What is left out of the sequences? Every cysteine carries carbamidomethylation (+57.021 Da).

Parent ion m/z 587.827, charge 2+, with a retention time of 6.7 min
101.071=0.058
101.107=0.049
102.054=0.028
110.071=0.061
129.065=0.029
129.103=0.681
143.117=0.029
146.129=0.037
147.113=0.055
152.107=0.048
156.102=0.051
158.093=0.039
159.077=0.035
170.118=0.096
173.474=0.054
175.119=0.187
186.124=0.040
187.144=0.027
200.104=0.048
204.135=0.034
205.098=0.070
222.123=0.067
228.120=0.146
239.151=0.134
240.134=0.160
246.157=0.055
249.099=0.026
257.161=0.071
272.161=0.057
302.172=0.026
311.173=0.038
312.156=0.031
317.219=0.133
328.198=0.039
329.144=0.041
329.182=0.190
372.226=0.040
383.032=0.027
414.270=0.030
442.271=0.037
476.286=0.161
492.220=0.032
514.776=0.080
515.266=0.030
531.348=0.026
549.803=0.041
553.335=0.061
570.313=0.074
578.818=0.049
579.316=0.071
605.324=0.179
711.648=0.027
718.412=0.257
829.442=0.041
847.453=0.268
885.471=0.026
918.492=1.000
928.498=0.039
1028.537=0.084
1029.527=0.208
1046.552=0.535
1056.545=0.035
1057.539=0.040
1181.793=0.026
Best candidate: KQAEIESK[hydroxyisobutyryl]R 0.90
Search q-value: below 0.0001
Protein: Paralemmin-1 (Palm, Q9Z0P4)
Protein positions: 24-32
Protein's organism: Mus musculus
Precursor neutral mass: 1173.639 Da
Residues whose order the peaks leave open: S7-K8
Interpreted peaks:
imm. Q 101.071
a1 101.107
imm. E 102.054
y1-NH3 158.093
y1 175.119
int. QA 200.104
b2-H2O 239.151
b2-NH3 240.134
b2 257.161
int. SK[hydroxyisobutyryl] 302.172
b3-NH3 311.173
b3 328.198
int. QAE 329.144
y2-NH3 372.226
y3 476.286
y8-H2O^2+ 514.776
y8-NH3^2+ 515.266
precursor-H2O^2+ 578.818
precursor-NH3^2+ 579.316
y4 605.324
y5 718.412
y6-H2O 829.442
y6 847.453
y7 918.492
y8-H2O 1028.537
y8-NH3 1029.527
y8 1046.552

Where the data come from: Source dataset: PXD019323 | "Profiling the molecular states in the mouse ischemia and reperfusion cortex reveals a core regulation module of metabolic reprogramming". Source species: Mus musculus. The protease here was trypsin. Tandem mass spectra were obtained on Q Exactive Plus by means of HCD fragmentation.